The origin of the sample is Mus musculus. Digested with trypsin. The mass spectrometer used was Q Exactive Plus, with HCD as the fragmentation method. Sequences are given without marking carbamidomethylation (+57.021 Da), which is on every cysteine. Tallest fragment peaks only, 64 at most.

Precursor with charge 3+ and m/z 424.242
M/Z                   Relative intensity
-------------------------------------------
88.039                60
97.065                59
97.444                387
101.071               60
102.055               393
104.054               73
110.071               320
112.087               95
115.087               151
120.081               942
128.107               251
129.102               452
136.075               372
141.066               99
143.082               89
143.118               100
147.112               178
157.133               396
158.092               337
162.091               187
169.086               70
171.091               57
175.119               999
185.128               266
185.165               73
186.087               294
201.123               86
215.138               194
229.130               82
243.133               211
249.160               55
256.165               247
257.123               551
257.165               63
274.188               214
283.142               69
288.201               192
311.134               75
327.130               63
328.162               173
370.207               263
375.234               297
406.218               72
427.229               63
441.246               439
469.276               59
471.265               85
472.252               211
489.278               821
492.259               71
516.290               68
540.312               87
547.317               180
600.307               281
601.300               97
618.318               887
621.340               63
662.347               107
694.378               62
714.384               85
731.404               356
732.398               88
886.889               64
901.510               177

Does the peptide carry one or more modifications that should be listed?
No, none to report.

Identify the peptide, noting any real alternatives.
1. NAAIAVLENTVR (secure, 99%)

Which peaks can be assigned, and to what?
m/z 175.12: y1
m/z 274.19: y2
m/z 375.23: y3
m/z 489.28: y4
m/z 618.32: y5
m/z 731.40: y6
m/z 901.51: y8
m/z 186.09: b2
m/z 257.12: b3
m/z 370.21: b4
m/z 441.25: b5
m/z 540.31: b6
m/z 471.27: y4-H2O
m/z 472.25: y4-NH3
m/z 600.31: y5-H2O
m/z 601.30: y5-NH3
m/z 714.38: y6-NH3
m/z 158.09: a2
m/z 229.13: a3
m/z 115.09: int(AA-CO)
m/z 143.08: int(AA)
m/z 157.13: int(AI-CO)
m/z 185.13: int(AI)
m/z 201.12: int(TV)
m/z 215.14: int(LE-CO)
m/z 243.13: int(LE)
m/z 256.17: int(AAI)
m/z 102.06: imm. E
m/z 112.09: imm. R-NH3

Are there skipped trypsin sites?
None present.

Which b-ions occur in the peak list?
b2, b3, b4, b5 and b6.

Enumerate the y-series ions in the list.
y1, y2, y3, y4, y5, y6 and y8.

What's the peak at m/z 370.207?
m/z 370.207 is identified as b4, representing the first 4 residues (NAAI), charge 1+.